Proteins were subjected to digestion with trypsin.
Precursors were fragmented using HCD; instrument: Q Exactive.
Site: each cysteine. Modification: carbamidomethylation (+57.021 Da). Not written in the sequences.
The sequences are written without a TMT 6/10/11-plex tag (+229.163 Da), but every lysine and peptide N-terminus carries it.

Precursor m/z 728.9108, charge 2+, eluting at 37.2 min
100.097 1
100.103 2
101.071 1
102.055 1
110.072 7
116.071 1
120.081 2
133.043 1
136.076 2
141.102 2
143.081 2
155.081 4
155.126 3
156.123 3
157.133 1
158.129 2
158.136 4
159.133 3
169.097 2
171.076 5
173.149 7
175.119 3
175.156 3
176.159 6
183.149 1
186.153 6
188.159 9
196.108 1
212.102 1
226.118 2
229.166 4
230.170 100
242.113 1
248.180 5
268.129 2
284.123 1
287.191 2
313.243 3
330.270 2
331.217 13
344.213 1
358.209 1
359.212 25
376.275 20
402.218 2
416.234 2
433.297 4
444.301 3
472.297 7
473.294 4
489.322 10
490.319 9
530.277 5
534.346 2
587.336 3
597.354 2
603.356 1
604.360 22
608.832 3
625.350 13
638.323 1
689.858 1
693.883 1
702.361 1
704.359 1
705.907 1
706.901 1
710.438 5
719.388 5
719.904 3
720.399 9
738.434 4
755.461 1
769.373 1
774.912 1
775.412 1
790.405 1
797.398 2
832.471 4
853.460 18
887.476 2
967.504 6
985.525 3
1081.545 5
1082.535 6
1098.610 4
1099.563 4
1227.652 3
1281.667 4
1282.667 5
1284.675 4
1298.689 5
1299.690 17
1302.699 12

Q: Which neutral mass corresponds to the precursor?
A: With 1.00728 as the proton mass, (m/z − 1.00728) × 2 = 1455.807 Da.

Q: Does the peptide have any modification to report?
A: Yes. Modification(s): oxidation on H3.

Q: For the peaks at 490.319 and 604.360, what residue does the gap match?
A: The observed gap, 114.041, agrees with the residue mass of asparagine (N), 114.043.

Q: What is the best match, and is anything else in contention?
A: ELH[Oxidation]LDNNK (very likely)

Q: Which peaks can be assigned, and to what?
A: 102.055 [imm. E]; 110.072 [imm. H]; 230.170 [tag ion]; 331.217 [a1]; 359.212 [b1]; 376.275 [y1]; 444.301 [a2]; 472.297 [b2]; 473.294 [y2-NH3]; 490.319 [y2]; 587.336 [y3-NH3]; 597.354 [a3]; 604.360 [y3]; 625.350 [b3]; 702.361 [y4-NH3]; 710.438 [a4]; 719.388 [y4]; 719.904 [prec-H2O++]; 720.399 [prec-NH3++]; 738.434 [b4]; 832.471 [y5]; 853.460 [b5]; 967.504 [b6]; 985.525 [y6]; 1081.545 [b7]; 1098.610 [y7]

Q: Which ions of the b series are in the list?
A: b1, b2, b3, b4, b5, b6 and b7.

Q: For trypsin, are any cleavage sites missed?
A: No missed cleavages.

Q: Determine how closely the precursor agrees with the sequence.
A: The calculated value is m/z 728.9116, and the resulting error is -1.2 ppm.

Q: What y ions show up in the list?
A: y1, y2, y3, y4, y5, y6 and y7.